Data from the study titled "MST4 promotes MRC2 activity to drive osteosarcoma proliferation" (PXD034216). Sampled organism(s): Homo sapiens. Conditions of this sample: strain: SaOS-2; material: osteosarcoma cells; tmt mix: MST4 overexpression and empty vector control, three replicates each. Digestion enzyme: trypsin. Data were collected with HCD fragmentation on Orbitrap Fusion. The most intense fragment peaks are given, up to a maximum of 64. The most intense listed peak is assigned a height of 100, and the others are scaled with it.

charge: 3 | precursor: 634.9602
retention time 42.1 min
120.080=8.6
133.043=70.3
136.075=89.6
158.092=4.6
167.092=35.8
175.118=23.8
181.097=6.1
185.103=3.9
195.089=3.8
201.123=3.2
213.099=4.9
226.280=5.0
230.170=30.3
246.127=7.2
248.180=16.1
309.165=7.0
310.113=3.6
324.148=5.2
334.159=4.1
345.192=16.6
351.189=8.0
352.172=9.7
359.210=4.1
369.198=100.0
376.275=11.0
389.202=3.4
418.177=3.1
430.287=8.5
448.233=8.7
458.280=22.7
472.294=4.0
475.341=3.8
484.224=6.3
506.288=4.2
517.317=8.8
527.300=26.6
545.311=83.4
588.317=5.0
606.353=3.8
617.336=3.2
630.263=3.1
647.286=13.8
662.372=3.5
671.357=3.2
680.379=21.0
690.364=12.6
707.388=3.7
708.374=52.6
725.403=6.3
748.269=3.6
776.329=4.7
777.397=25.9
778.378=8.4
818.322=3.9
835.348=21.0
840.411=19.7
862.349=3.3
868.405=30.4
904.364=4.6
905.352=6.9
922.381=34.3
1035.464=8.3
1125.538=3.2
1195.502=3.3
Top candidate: [+229.1629]-DLSYC[+57.0215]LSGMYDH[+57.0215]R
Confidence: 90%
Close rivals: none close
Modifications: a TMT 6/10/11-plex tag on the N-terminus, carbamidomethylation on C5 and carbamidomethylation on H12; Formula: C78[13C]4H124N21[15N]O26S2; Calculated mass: 1901.8603 Da; Mass error: -0.8 ppm; Bonds covered: 12 of 12; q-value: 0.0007; Protein: Heterogeneous nuclear ribonucleoprotein F (HNRNPF, P52597); Position in protein: 263-275; Neutral mass: 1901.859 Da; Order taken from the database: none
Fragment ions: 175.12: y1 | 369.20: y2 | 185.10: y2++ | 484.22: y3 | 647.29: y4 | 324.15: y4++ | 835.35: y6 | 418.18: y6++ | 922.38: y7 | 1035.46: y8 | 1195.50: y9 | 345.19: b1 | 458.28: b2 | 545.31: b3 | 708.37: b4 | 868.41: b5 | 1125.54: b8 | 158.09: y1-NH3 | 351.19: y2-H2O | 352.17: y2-NH3 | 630.26: y4-NH3 | 818.32: y6-NH3 | 904.36: y7-H2O | 905.35: y7-NH3 | 527.30: b3-H2O | 690.36: b4-H2O | 430.29: a2 | 517.32: a3 | 680.38: a4 | 840.41: a5 | 201.12: internal LS | 310.11: internal DH[+57.0215] | 133.04: imm(C(cam)) | 136.08: imm(Y) | 230.17: intact tag